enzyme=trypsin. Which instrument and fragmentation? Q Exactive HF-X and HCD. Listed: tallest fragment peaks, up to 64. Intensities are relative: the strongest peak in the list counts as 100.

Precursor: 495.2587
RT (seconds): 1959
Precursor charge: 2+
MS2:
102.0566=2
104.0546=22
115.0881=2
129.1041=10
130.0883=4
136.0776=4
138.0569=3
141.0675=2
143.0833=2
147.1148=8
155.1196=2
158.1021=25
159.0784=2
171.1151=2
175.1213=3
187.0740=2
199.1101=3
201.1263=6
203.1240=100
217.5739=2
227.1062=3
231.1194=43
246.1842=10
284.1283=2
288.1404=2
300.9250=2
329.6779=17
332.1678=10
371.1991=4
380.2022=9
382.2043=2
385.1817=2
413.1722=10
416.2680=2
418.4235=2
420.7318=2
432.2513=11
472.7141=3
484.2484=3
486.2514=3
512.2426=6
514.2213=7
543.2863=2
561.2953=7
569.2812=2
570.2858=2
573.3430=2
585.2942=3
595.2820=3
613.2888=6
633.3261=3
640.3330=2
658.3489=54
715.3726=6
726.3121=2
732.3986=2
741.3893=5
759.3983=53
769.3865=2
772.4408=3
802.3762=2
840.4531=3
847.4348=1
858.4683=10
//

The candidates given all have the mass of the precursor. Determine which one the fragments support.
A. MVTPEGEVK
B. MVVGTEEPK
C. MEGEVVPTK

Answer: A
b and y ions matched in the spectrum: 11 for A, 5 for B and 2 for C.

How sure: 99%
Peaks accounted for: 102.0566 immonium E | 104.0546 immonium M | 129.1041 y1-H2O | 130.0883 y1-NH3 | 147.1148 y1 | 159.0784 int(EG-CO) | 171.1151 int(TP-CO) | 187.0740 int(EG) | 199.1101 int(TP) | 201.1263 int(VT) | 203.1240 a2 | 227.1062 int(PE) | 231.1194 b2 | 246.1842 y2 | 284.1283 int(PEG) | 329.6779 y6++ | 332.1678 b3 | 371.1991 y7-H2O++ | 380.2022 y7++ | 413.1722 int(PEGE) | 420.7318 y8-H2O++ | 432.2513 y4 | 486.2514 prec-H2O++ | 512.2426 int(PEGEV) | 543.2863 y5-H2O | 561.2953 y5 | 640.3330 y6-H2O | 658.3489 y6 | 741.3893 y7-H2O | 759.3983 y7 | 840.4531 y8-H2O | 858.4683 y8